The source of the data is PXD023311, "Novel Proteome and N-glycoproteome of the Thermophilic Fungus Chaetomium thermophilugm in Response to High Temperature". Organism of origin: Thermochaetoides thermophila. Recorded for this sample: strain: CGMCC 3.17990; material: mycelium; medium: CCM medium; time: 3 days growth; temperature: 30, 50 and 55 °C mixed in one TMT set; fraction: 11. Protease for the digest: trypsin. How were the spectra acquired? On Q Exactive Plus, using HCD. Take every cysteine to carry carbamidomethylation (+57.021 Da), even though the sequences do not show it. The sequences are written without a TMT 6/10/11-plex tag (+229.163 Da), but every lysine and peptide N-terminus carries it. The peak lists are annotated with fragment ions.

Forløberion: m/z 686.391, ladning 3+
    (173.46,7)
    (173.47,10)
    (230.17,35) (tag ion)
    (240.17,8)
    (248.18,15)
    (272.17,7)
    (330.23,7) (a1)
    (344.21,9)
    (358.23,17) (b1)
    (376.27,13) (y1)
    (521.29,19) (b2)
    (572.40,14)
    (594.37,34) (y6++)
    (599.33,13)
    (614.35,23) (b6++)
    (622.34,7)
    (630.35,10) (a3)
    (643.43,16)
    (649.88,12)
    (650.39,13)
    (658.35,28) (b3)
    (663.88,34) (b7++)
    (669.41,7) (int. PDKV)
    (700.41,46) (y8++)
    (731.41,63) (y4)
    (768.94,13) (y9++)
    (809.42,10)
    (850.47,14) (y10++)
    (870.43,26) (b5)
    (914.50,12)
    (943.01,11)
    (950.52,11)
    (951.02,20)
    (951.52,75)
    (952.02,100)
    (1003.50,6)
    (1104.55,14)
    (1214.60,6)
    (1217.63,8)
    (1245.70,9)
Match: QYHPDKVPEEK [very strong]
Formula: C85[13C]12H152N19[15N]3O26 | Calculated mass: 2056.1562 Da | Explained intensity: 49% | Cleavages seen: 7 of 10 | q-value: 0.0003 | Taxon: Chaetomium thermophilum | Order not shown by the fragments: P4-D5, P8-E10